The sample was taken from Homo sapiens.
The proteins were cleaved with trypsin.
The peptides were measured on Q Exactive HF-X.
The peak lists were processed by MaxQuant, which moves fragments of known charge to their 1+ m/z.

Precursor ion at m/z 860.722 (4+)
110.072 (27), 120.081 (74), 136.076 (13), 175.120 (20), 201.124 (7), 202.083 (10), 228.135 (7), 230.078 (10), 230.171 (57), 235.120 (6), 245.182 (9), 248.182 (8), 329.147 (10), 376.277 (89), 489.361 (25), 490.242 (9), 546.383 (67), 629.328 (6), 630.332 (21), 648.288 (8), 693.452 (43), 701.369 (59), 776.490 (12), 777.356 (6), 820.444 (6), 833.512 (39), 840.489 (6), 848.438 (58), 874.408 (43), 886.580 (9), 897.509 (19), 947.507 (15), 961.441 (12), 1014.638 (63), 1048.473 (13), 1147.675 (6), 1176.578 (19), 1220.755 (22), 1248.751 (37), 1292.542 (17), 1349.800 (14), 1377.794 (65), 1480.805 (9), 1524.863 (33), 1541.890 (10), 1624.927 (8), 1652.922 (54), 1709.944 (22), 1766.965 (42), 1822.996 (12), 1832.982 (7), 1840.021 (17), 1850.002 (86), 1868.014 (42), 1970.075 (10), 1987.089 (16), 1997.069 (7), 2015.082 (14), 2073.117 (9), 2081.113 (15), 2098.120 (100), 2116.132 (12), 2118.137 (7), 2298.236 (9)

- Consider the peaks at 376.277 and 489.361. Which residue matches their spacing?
  The gap comes to 113.084. The residue that fits is leucine or isoleucine (L/I), residue mass 113.084.

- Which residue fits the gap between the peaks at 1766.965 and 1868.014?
  Delta = 101.049; match: threonine (T) (residue mass 101.048).

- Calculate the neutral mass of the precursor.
  Subtract 1.00728 from the m/z and multiply the result by 4: 3438.859 Da.

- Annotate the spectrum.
  110.07 imm(H); 120.08 imm(F); 201.12 internal IS; 202.08 internal SN; 228.14 internal NL; 230.17 whole tag; 235.12 internal PH; 245.18 y2++; 376.28 y1; 489.36 y2; 546.38 y3; 693.45 y4; 776.49 y5-CH4SO; 833.51 y6-CH4SO; 840.49 y5; 886.58 b4; 897.51 y6; 1014.64 b5; 1147.68 y9-CH4SO; 1220.76 a7; 1248.75 b7; 1349.80 a8; 1377.79 b8; 1524.86 b9; 1624.93 a10; 1652.92 b10; 1709.94 b11; 1766.97 b12; 1840.02 a13; 1850.00 b13-H2O; 1868.01 b13; 1987.09 a14; 1997.07 b14-H2O; 2015.08 b14; 2098.12 b15-H2O; 2116.13 b15; 2298.24 b17-H2O

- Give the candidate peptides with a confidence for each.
  (tmt)-EGK(tmt)LQPHEFQGGTFTISNLGM(ox)FGIK(tmt)
Assignment confidence: high, 99%